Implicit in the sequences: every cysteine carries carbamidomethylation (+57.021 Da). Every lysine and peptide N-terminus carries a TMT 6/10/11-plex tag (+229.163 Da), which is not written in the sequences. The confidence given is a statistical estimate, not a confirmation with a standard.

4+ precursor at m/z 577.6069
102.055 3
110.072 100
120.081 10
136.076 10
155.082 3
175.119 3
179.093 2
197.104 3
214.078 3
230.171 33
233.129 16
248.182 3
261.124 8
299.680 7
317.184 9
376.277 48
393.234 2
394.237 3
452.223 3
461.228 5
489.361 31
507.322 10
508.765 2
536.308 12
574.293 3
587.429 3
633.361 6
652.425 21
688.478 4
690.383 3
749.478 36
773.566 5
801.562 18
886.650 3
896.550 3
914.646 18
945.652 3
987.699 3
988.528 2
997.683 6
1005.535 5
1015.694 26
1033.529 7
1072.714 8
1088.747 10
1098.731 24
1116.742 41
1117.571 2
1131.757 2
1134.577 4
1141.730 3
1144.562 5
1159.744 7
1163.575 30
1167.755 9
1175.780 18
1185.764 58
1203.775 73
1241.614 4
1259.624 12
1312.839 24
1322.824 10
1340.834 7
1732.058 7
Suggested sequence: KTILTTSHAFPYIK [99%]
Elemental formula: C101[13C]12H182N21[15N]3O26 | Precursor error: +0.6 ppm | Explained intensity: 77% | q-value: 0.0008 | Protein: Dedicator of cytokinesis protein 7 (DOCK7, Q96N67) | Observed mass: 2306.398 Da
Peak labels: 110.07 = imm H, 1203.78 = b7+, 1185.76 = b7-H2O+, 376.28 = y1+, 1116.74 = b6+, 749.48 = y4+, 230.17 = whole tag, 489.36 = y2+, 1015.69 = b5+, 1312.84 = a8+, 1098.73 = b6-H2O+, 652.43 = y3+, 914.65 = b4+, 1175.78 = a7+, 801.56 = b3+, 233.13 = int. PY-CO, 1322.82 = b8-H2O+, 120.08 = imm F, 1088.75 = a6+, 136.08 = imm Y, 261.12 = int. PY, 1340.83 = b8+, 997.68 = b5-H2O+, 773.57 = a3+, 688.48 = b2+, 587.43 = b1+, 896.55 = y5+, 987.70 = a5+, 886.65 = a4+

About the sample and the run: The sample under study is from Homo sapiens. The sample: strain: iPSC line with NKX2-1 GFP and SFTPC tdTomato reporters; material: iPSC-derived alveolar epithelial type 2 cells; genotype: doxycycline-inducible KRAS G12D in AAVS1; extract: whole proteome; tmt mix: doxycycline vs vehicle. Digested with trypsin. Mass spectrometer: Q Exactive HF-X. The peak lists were processed by MaxQuant, which moves fragments of known charge to their 1+ m/z.